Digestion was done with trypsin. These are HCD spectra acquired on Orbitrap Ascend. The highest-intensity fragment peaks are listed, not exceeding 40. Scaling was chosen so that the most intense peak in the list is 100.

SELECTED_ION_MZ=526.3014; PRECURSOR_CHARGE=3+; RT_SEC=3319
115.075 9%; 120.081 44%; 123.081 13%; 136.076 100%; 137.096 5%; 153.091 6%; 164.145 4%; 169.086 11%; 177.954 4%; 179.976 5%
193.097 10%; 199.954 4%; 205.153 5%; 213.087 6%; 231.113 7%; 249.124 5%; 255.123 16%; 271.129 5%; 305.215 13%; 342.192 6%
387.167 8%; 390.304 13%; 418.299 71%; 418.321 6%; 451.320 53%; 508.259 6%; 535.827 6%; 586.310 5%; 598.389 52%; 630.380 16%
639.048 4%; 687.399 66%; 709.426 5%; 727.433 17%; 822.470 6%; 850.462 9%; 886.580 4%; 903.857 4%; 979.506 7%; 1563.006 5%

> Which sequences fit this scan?
1. [+304.2071]-LPDGYEFK[+304.2071], probability 99%

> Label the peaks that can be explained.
{"136.08": "immonium Y", "418.30": "b1", "687.40": "b4", "451.32": "y1", "598.39": "y2", "120.08": "immonium F", "727.43": "y3", "630.38": "b3", "305.22": "whole tag", "390.30": "a1", "850.46": "b5", "979.51": "b6", "213.09": "int(PD)", "822.47": "a5", "709.43": "y3-H2O"}